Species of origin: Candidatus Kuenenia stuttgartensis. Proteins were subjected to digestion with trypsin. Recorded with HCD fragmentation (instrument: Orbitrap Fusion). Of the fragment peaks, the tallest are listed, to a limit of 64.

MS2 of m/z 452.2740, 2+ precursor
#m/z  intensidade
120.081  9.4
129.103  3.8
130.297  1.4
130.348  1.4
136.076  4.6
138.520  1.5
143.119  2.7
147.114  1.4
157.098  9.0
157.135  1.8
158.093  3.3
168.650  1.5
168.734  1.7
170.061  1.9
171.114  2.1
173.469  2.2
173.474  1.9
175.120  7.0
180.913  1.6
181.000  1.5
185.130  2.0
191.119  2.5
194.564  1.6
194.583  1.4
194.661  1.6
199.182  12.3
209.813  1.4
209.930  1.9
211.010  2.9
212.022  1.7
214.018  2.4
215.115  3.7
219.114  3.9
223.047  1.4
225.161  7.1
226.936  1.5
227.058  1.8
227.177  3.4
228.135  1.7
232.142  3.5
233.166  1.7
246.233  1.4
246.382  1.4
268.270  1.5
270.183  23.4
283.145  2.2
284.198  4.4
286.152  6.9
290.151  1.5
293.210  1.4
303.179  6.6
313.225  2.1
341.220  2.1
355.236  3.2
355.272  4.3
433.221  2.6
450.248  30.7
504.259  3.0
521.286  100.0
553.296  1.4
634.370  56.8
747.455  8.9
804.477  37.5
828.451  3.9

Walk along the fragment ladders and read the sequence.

Precursor m/z 452.2740, charge 2+, neutral mass 902.533 Da.

y ladder, starting at 19.018 for water plus a proton, read from the C-terminus:
y1 175.120: +156.102 = R
y2 232.142: +57.022 = G
y3 303.179: +71.037 = A
y4 450.248: +147.069 = F
y5 521.286: +71.038 = A
y6 634.370: +113.084 = L/I
y7 747.455: +113.085 = L/I
y8 804.477: +57.022 = G
The gap from the last y ion to the whole peptide (MH+) is 99.06, which corresponds to V

b-ion series, N-terminus onward, starting at 1.007 (a proton):
b? 157.098: +156.091 = a gap consistent with R, or G + V
b? 270.183: +113.085 = L/I

The match is VGLIAFAGR (calculated mass 902.534 Da). Caveat: nothing in these steps tells L from I.

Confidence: 99%
Explained peaks: y1 = 175.120, y2 = 232.142, y3 = 303.179, y4 = 450.248, y5 = 521.286, y6 = 634.370, y7 = 747.455, y8 = 804.477, b2 = 157.098, b3 = 270.183, y1-NH3 = 158.093, y2-NH3 = 215.115, y3-NH3 = 286.152, y4-NH3 = 433.221, y5-NH3 = 504.259, a2 = 129.103, int. GL-CO = 143.119, int. IA-CO = 157.135, int. GL = 171.114, int. IA = 185.130, int. AF-CO = 191.119, int. LI-CO = 199.182, int. AF = 219.114, int. LI = 227.177, int. GLI = 284.198, int. AFA = 290.151, int. GLIA = 355.236, imm(F) = 120.081